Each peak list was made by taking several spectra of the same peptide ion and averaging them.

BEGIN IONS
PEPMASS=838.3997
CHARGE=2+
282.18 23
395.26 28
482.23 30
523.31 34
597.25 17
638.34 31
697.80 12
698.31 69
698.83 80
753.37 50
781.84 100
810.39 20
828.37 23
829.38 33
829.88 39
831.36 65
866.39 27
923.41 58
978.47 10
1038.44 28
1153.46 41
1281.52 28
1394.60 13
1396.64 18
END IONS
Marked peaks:
b3+ 282.18
b4+ 395.26
y4+ 482.23
b5+ 523.31
y5+ 597.25
b6+ 638.34
y13++ 697.80
b7+ 753.37
y15++ 781.84
b8+ 810.39
parent-H2O++ 829.38
parent-NH3++ 829.88
y8+ 866.39
y9+ 923.41
b10+ 978.47
y10+ 1038.44
y11+ 1153.46
y12+ 1281.52
y13+ 1394.60
Candidate: LPALQDDGPATDSYGR (99%)
Formula: C71H110N20O27
Calculated monoisotopic mass: 1674.7849 Da
Share of listed intensity explained: 71%
Backbone bonds with an ion: 10 of 15
Residues the ladder does not order: P2-A3, P9-A10, S13-R16

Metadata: This sample is of Zea mays origin. Ions fragmented via CID.